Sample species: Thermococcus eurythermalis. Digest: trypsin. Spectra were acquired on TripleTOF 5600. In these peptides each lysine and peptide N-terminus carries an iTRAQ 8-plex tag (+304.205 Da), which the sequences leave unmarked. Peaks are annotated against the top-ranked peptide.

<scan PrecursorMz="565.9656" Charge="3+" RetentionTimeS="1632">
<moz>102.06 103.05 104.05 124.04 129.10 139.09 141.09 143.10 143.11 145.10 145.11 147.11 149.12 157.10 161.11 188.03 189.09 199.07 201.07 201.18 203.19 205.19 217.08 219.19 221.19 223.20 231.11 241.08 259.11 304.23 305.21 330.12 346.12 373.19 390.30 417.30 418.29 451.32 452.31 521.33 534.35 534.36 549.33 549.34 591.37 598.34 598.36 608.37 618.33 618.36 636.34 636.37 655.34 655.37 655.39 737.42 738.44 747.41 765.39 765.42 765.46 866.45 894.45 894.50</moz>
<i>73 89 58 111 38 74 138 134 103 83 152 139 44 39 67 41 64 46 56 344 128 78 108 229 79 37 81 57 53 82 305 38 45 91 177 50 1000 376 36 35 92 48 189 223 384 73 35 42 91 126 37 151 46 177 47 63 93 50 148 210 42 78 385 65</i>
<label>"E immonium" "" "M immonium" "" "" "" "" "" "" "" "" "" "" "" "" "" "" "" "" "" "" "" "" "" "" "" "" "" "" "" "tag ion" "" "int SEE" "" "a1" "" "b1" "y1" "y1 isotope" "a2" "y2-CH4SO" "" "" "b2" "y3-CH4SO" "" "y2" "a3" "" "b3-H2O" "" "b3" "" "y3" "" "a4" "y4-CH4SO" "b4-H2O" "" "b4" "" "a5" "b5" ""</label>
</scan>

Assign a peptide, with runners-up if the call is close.
IMSEEFGM[+15.9949]K [confident]

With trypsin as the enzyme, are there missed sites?
It has none.

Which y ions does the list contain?
y1, y2 and y3.

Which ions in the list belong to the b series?
b1, b2, b3, b4 and b5.

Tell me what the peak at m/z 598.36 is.
Identity of m/z 598.36: y2 - the last 2 residues (MK), charge 1+.